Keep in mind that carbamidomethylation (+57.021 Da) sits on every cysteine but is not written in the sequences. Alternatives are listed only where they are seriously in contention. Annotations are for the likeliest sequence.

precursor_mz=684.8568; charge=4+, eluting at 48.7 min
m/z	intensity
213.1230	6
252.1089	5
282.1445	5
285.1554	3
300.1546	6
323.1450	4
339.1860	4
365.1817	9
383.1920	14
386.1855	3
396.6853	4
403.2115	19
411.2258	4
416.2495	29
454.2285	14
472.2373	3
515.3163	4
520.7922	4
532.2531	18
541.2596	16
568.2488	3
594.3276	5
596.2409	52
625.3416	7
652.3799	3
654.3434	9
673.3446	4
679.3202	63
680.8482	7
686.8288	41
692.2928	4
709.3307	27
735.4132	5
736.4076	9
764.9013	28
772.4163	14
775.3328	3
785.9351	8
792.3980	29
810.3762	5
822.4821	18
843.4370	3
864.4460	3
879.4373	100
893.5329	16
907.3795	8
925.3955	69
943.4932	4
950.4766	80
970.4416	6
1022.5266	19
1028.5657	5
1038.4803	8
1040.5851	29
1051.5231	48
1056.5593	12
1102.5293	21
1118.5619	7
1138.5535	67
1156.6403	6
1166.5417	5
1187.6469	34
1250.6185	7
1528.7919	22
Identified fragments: 416.2495: y4, 515.3163: y5, 652.3799: y6, 822.4821: y8, 893.5329: y9, 1040.5851: y10, 520.7922: y10++, 1187.6469: y11, 594.3276: y11++, 736.4076: y14++, 785.9351: y15++, 252.1089: b2, 323.1450: b3, 596.2409: b6, 709.3307: b7, 810.3762: b8, 925.3955: b9, 1038.4803: b10, 1166.5417: b11, 692.2928: b7-NH3, 396.6853: b8-H2O++, 907.3795: b9-H2O, 1102.5293: b21-H2O++, 568.2488: a6, 1138.5535: a11, 282.1445: GEI-H2O internal, 285.1554: NGL internal, 300.1546: GEI internal
Assignment: NHASGEITDLQVNGLFFAIGHVPATK, very strong, 99%
PTMs: none
Chemical formula: C123H190N34O37
Calculated monoisotopic mass: 2735.4031 Da
Matched intensity: 41%
Cleavages seen: 16 of 25
Protein: Thioredoxin reductase (PPAR00522_LOCUS14287, A0A7S0V3V0)
Position in protein: 233-258
Precursor neutral mass: 2735.398 Da
Residues the ladder does not order: N1-H2, S4-E6, N13-L15, I19-G20, P23-K26

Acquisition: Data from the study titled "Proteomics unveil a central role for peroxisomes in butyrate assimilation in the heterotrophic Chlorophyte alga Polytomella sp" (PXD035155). The biological material was derived from Polytomella sp. SAG 198.80. Experimental condition: strain: SAG 198.80; material: cells; medium: HBP medium with butyrate (1 gC/L); time: exponential growth phase. Digestion: trypsin. Mass spectrometer: Q Exactive HF.